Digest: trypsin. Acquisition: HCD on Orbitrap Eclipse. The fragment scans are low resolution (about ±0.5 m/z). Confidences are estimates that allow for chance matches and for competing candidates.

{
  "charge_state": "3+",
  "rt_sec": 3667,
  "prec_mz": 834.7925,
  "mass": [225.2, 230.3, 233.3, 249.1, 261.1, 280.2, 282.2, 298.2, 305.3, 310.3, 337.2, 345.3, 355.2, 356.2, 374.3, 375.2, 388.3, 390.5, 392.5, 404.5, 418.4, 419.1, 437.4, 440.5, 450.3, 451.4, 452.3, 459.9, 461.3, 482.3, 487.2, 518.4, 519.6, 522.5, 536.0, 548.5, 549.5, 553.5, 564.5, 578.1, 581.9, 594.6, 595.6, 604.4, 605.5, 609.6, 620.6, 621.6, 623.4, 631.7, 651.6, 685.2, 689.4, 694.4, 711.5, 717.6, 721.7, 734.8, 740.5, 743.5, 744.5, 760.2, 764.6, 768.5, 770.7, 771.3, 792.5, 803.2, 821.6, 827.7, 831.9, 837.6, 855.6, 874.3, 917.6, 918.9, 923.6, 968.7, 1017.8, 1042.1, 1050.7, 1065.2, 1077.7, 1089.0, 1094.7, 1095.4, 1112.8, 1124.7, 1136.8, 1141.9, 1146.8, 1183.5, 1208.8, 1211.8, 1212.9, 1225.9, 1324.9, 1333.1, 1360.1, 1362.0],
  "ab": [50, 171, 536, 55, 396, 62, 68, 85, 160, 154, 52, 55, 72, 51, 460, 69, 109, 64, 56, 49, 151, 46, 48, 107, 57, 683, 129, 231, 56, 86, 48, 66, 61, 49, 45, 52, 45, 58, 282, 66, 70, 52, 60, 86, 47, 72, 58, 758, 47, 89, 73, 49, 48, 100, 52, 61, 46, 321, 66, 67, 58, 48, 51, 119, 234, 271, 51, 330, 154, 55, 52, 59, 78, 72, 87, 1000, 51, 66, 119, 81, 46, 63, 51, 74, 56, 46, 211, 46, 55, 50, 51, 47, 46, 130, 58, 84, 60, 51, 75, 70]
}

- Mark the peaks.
  451.4 is y1, 564.5 is y2, 621.6 is y3, 734.8 is y4, 821.6 is y5, 918.9 is y6, 459.9 is y6²⁺, 1017.8 is y7, 1362.0 is y10, 1065.2 is y17²⁺, 261.1 is b2, 374.3 is b3, 461.3 is b4, 792.5 is b7, 743.5 is b13²⁺, 604.4 is y3-NH3, 1112.8 is y18-H2O²⁺, 233.3 is a2, 375.2 is b3 M+1, 452.3 is y1 M+1

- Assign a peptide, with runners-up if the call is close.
  M[+15.9949]LISSEDVLHSWAVPSLGLK[+304.2071] (almost certain, 99%)

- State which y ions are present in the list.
  y1, y2, y3, y4, y5, y6, y7, y10 and y17.

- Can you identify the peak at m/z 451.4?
  What appears at m/z 451.4 is y1, namely the last residue (K), charge 1+.

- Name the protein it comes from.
  Cytochrome c oxidase subunit 2 (Mtco2, P00405), residues 152 to 171; it is shared, with other genes numbering 1.